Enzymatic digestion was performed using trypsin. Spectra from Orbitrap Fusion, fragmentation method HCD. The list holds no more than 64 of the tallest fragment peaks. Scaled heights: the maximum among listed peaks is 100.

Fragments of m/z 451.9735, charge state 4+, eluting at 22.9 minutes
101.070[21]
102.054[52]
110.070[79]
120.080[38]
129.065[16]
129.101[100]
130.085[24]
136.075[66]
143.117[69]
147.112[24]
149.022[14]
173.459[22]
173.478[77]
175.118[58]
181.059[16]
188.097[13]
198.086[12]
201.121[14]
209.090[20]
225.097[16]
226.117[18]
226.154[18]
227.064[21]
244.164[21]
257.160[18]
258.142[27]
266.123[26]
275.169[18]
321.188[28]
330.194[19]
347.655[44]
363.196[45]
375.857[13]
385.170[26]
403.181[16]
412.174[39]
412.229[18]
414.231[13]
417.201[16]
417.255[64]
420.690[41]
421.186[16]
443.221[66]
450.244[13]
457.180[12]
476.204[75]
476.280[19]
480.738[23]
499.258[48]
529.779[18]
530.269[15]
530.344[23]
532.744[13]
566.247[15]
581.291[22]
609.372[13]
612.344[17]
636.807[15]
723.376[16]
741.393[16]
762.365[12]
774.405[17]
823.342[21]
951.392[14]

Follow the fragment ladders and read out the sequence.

The 4+ precursor ion, m/z 451.9735, has neutral mass 1803.865 Da.

y series | from C-terminus | start H2O + H+ (19.018):
y1 147.112: +128.094 = K
y2 275.169: +128.057 = Q
y3 412.229: +137.060 = H
y4 499.258: +87.029 = S
y5 612.344: +113.086 = L/I
y6 741.393: +129.049 = E
Gap from the last y ion to MH+: 1063.48 = unidentified residues

We read the b series from the N-terminus, starting from a proton (1.007):
b2 266.123: +265.116 = possibly H + Q
b3 403.181: +137.058 = H
b4 566.247: +163.066 = Y
b6 823.342: +257.095 = possibly C(+57.02) + P, or E + Q
b7 951.392: +128.050 = Q

From b 951.392, y 741.393 and the neutral mass: 113.09 = L/I

The steps fix [265.116 Da]HY[257.095 Da]QLELSHQK, where a mass stands for residues that they leave open. I and L are not distinguished.

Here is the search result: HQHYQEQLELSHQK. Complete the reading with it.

265.116 = HQ (calculated 265.117)
257.095 = QE (calculated 257.101)
Total: 1803.865 Da calculated, 1803.865 Da from the precursor.

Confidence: confident, 99%
Assignments: y1-H2O 129.101 | H immonium 110.070 | b7(2+) 476.204 | Y immonium 136.075 | E immonium 102.054 | y4 499.258 | b5(2+) 347.655 | b6(2+) 412.174 | y2-NH3 258.142 | b2 266.123 | b3-H2O 385.170 | y1-NH3 130.085 | y1 147.112 | b6 823.342 | Q immonium 101.070 | y2-H2O 257.160 | y2 275.169 | y3 412.229 | y5 612.344 | y6 741.393 | y6-H2O 723.376 | b3 403.181 | b4 566.247 | b7 951.392 | b8(2+) 532.744